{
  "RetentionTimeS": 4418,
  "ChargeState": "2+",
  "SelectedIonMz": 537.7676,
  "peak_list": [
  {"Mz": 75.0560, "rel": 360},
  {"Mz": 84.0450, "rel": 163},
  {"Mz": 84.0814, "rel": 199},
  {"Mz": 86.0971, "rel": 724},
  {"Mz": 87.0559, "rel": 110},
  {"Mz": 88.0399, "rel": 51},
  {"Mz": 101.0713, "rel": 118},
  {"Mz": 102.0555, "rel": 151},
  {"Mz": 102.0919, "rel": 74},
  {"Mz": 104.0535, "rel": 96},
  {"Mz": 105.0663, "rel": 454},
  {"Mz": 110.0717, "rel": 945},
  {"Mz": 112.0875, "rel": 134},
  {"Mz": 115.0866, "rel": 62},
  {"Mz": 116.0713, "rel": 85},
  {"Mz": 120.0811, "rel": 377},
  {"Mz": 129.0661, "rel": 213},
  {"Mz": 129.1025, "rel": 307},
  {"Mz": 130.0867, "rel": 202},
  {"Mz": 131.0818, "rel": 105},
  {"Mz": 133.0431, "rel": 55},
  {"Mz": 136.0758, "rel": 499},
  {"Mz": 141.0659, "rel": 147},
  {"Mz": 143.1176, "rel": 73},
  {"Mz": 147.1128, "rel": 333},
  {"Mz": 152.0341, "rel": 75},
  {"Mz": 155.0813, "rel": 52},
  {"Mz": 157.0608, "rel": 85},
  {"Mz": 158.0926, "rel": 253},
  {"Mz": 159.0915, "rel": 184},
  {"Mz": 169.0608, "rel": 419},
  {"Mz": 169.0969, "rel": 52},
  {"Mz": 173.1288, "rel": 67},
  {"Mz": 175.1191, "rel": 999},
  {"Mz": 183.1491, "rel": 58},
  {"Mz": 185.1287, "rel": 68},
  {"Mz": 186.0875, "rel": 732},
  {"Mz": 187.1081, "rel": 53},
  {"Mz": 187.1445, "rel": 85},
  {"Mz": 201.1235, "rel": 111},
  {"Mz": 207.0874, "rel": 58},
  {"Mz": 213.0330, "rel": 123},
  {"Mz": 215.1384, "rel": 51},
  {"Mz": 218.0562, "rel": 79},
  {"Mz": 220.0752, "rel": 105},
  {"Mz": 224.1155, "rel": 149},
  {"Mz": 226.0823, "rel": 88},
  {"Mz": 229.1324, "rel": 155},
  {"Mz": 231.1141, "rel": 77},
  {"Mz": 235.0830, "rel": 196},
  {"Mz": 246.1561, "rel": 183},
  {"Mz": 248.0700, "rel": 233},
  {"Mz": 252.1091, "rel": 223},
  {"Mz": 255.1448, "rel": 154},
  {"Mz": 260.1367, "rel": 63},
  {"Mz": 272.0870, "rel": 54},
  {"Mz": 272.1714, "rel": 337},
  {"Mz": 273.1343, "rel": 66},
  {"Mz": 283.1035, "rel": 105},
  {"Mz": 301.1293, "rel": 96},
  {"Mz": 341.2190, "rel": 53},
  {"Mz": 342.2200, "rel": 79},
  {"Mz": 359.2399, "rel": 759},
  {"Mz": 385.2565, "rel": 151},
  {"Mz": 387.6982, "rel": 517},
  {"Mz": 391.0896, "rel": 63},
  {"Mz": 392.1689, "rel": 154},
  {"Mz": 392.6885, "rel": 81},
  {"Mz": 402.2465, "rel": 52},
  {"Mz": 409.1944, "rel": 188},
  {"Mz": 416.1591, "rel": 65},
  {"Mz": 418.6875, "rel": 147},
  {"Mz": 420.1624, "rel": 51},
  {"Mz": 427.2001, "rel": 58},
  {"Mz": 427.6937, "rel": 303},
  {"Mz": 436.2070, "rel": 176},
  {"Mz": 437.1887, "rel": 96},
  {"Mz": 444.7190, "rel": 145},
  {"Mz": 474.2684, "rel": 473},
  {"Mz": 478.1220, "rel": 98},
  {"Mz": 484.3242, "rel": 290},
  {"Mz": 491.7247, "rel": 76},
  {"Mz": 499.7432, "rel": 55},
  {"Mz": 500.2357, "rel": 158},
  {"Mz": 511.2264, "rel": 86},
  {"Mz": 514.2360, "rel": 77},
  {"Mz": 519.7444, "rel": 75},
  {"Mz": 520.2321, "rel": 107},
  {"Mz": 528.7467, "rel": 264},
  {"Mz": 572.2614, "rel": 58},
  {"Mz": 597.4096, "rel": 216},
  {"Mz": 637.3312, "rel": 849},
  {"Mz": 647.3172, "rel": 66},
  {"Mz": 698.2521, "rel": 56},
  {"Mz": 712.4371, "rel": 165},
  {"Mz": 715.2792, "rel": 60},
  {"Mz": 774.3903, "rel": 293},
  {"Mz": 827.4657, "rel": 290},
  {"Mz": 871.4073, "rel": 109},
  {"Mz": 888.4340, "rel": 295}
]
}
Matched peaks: 175.12 -> y(1); 86.10 -> L/I immonium; 272.17 -> y(2); 484.32 -> y(4); 827.47 -> y(7); 158.09 -> y(1)-17; 248.07 -> b(2); 597.41 -> y(5); 712.44 -> y(6); 255.14 -> y(2)-17; 385.26 -> y(3); 112.09 -> R-17 immonium; 220.08 -> a(2); 478.12 -> b(4); 391.09 -> internal C[Carbamidomethyl]DD; 133.04 -> C(cam) immonium; 88.04 -> D immonium
Potential peptides:
1) SC[Carbamidomethyl]DDIVIPR (0.99)
Modified residues: carbamidomethylation on C2
Elemental formula: C44H75N13O16S
Monoisotopic mass: 1073.5175 Da
Share of listed intensity explained: 22%
Backbone bonds with an ion: 7 of 8
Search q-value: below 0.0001
Protein match: Major facilitator superfamily domain-containing protein 12 (mfsd-12, Q19498)
Protein's organism: Caenorhabditis elegans
Neutral mass: 1073.521 Da
Order not fixed by the main ion series: S1-C2

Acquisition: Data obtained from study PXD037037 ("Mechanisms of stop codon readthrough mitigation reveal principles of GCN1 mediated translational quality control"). The study's record names Caenorhabditis elegans and Homo sapiens. Protease: trypsin. Precursors were fragmented using HCD; instrument: Q Exactive HF.